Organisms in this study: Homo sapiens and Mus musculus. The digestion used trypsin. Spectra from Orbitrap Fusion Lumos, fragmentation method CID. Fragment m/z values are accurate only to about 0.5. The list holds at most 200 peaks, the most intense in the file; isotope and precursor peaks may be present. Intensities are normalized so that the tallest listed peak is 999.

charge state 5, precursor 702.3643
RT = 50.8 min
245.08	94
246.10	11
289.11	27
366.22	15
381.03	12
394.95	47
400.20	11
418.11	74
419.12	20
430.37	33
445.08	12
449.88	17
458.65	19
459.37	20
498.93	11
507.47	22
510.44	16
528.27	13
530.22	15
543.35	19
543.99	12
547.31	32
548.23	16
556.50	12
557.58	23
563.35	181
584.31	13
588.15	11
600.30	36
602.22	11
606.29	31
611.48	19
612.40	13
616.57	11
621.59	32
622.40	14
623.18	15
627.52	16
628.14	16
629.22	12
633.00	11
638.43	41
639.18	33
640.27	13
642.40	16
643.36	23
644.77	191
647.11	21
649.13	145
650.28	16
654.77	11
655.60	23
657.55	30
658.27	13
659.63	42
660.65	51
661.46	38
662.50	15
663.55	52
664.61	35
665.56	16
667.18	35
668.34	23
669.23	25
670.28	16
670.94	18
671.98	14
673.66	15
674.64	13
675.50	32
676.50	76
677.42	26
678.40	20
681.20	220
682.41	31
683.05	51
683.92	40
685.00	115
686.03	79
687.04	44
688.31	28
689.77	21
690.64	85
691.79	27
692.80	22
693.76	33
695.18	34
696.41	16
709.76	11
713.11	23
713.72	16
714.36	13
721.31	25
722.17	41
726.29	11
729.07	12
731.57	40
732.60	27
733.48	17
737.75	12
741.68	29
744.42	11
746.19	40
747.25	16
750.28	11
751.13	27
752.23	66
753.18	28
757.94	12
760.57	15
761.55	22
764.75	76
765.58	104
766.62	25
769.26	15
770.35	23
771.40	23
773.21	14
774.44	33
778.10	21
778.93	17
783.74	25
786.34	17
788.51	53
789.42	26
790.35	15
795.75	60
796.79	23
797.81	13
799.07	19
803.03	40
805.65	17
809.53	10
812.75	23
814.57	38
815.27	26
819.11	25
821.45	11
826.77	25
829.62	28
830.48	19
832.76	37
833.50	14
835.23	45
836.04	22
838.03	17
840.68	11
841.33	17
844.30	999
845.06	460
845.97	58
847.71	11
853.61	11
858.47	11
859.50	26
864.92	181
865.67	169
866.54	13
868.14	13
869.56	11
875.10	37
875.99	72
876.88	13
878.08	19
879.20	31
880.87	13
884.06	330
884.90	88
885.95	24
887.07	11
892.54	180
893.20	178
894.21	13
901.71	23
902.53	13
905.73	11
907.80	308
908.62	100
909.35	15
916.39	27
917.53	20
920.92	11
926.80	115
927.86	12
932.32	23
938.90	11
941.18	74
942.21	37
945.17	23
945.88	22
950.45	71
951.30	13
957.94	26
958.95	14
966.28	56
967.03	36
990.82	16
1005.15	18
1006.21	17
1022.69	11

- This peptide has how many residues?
  34 residues.

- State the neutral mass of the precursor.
  Multiplying (m/z − 1.00728) by 5 gives a neutral mass of 3506.785 Da.

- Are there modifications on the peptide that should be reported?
  Yes, list carbamidomethylation on C32.

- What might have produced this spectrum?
  - QGTIFLAGPPLVKAATGEEVSAEDLGGADLHC[+57.0215]RK 99%

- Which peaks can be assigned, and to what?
  547.31 [b5]; 600.30 [y4]; 788.51 [b8]; 789.42 [b8 iso1]; 907.80 [y26^3]; 926.80 [y27^3]

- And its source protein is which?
  Methylcrotonoyl-CoA carboxylase beta chain, mitochondrial (MCCC2, Q9HCC0, Homo sapiens), residues 236 to 269 (other genes whose proteins hold it: 1).

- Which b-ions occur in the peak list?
  b5 and b8.